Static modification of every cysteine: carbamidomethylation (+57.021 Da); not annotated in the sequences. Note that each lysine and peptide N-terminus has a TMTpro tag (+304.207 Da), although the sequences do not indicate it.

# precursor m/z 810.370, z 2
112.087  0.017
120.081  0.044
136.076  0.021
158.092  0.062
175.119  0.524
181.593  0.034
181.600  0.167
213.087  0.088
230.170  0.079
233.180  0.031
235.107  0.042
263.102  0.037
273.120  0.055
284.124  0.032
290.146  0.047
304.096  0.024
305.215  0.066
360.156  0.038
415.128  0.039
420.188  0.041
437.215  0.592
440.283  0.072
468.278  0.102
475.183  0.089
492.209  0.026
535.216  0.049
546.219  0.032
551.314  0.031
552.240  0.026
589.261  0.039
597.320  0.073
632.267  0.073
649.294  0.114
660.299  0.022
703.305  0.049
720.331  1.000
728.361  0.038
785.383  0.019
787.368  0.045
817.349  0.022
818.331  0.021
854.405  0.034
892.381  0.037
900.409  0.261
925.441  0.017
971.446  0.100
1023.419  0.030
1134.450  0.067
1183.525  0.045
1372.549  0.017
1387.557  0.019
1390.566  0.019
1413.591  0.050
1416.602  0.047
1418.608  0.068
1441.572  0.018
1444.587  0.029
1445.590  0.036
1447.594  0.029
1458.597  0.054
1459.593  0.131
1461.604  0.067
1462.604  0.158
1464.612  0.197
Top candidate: YT[+27.9949]MGDAPDFDR
Confidence: very likely
Next best: none
PTMs: formylation on T2 | Intensity explained: 72% | Precursor neutral mass: 1618.725 Da | Residues whose order the peaks leave open: none
Explained peaks: 112.09 [imm R-NH3], 120.08 [imm F], 136.08 [imm Y], 158.09 [y1-NH3], 175.12 [y1], 213.09 [PD internal], 235.11 [DF-CO internal], 263.10 [DF internal], 273.12 [y2-NH3], 284.12 [DAP internal], 290.15 [y2], 304.10 [MGD internal], 305.22 [cleaved tag], 360.16 [PDF internal], 420.19 [y3-NH3], 437.22 [y3], 440.28 [a1], 468.28 [b1], 475.18 [PDFD internal], 535.22 [y4-NH3], 552.24 [y4], 597.32 [b2], 632.27 [y5-NH3], 649.29 [y5], 703.31 [y6-NH3], 720.33 [y6], 728.36 [b3], 785.38 [b4], 817.35 [y7-H2O], 818.33 [y7-NH3], 892.38 [y8], 900.41 [b5], 971.45 [b6], 1023.42 [y9], 1134.45 [y10-H2O], 1183.53 [b8]

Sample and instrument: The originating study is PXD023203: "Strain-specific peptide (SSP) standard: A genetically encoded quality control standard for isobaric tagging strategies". The biological source of the sample is Mus musculus. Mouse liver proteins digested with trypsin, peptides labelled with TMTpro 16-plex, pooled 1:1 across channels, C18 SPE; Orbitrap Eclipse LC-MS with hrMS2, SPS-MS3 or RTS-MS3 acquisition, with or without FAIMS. Cleaved with trypsin. For these measurements the instrument was Orbitrap Eclipse and fragmentation was done by HCD.